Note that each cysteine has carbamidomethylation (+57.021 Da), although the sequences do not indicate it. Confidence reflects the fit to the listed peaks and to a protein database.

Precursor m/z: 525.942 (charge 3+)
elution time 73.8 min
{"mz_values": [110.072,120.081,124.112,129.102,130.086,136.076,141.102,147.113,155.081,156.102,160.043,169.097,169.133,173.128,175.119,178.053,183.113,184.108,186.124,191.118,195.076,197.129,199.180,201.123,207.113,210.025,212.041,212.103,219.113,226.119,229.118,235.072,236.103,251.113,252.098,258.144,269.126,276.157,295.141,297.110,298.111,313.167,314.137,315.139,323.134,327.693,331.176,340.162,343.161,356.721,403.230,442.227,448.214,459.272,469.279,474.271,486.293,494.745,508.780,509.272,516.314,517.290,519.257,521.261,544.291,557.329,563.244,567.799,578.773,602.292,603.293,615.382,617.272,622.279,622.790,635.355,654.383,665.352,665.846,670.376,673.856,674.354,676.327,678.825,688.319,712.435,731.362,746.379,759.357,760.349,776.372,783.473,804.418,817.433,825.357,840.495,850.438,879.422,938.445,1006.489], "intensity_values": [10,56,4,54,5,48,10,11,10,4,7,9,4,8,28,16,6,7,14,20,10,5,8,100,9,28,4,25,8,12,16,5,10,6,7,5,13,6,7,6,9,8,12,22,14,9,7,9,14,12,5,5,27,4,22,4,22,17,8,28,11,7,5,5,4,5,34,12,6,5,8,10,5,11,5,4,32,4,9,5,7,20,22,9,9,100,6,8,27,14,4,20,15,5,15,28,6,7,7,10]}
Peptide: DINVKW(ox)KIDGSER
Est. probability: 90%
PTMs: oxidation on W6
Chemical formula: C68H110N20O23
Bond coverage: 9 of 12
Order taken from the database: D1-I2, G10-E12
Assignments:
y1	175.119
a2	201.123
b2	229.118
b3	343.161
b4	442.227
y4	448.214
internal KW(ox)K	459.272
y8-H2O²⁺	494.745
internal NVKW(ox)	544.291
y5	563.244
y9²⁺	567.799
y11-H2O²⁺	665.352
y11-NH3²⁺	665.846
y11²⁺	674.354
y6	676.327
y7	804.418
y8	1006.489

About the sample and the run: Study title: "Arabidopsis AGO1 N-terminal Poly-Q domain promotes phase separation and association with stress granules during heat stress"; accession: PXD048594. The sample material stems from Arabidopsis thaliana. The enzyme used for digestion was trypsin. The instrument was Q Exactive Plus.